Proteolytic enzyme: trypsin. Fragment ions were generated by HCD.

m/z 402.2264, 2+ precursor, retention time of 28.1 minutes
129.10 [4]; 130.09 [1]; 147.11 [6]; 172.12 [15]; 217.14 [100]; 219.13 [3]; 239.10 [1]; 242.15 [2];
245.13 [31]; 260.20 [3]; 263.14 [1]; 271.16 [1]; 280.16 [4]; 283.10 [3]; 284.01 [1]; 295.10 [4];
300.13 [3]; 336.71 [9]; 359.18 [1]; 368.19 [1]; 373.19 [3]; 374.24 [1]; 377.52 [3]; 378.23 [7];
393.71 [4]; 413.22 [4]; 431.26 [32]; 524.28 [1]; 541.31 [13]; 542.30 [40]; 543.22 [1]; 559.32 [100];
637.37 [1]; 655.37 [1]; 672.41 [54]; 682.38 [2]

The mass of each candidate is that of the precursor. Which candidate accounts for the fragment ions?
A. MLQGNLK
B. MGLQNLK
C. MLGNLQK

A, peptide MLQGNLK. Count of matched b and y ions: 10 for A, 5 for B and 6 for C.

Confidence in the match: 99%
What each peak is:
y1	147.11
y2	260.20
y3	374.24
y4	431.26
y5	559.32
y5^2+	280.16
y6	672.41
y6^2+	336.71
b2	245.13
b3	373.19
y1-H2O	129.10
y1-NH3	130.09
y5-NH3	542.30
a2	217.14
precursor-NH3^2+	393.71
int LQ	242.15
int QGN	300.13
int LQGN	413.22